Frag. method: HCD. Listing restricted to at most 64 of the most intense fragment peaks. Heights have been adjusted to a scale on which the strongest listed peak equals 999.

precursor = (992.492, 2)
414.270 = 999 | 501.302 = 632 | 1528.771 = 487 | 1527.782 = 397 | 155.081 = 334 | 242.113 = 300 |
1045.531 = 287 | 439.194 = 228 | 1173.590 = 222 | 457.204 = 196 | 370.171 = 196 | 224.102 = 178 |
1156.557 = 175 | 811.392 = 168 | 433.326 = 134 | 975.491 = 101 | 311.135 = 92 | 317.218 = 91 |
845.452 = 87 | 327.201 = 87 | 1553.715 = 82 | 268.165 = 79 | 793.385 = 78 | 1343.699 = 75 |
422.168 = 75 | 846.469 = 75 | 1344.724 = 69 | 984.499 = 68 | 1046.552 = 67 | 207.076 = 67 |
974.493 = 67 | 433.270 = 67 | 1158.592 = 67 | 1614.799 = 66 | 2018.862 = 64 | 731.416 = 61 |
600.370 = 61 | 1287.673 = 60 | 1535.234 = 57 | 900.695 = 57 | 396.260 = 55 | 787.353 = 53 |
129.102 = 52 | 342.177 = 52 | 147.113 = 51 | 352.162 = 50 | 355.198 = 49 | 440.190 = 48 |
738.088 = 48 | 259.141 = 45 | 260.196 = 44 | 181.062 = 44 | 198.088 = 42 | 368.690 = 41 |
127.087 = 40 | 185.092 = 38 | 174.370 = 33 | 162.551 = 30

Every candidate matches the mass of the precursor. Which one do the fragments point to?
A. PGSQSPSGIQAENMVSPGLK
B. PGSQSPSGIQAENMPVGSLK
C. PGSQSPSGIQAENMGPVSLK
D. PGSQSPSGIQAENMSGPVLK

Choose A, PGSQSPSGIQAENMVSPGLK.

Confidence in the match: 99%
Interpreted peaks:
a2	127.087
y1-H2O	129.102
y1	147.113
b2	155.081
internal SP	185.092
b3-H2O	224.102
b3	242.113
y2	260.196
internal PGL	268.165
y3	317.218
a4	342.177
b4-H2O	352.162
internal PSGI	355.198
b4	370.171
y4-H2O	396.260
y4	414.270
b5-H2O	439.194
b5	457.204
y5	501.302
y6	600.370
y7	731.416
b9-H2O	793.385
b9	811.392
y8	845.452
y9	974.493
y10	1045.531
y11-NH3	1156.557
y11	1173.590
y13	1343.699
y15	1527.782
y16	1614.799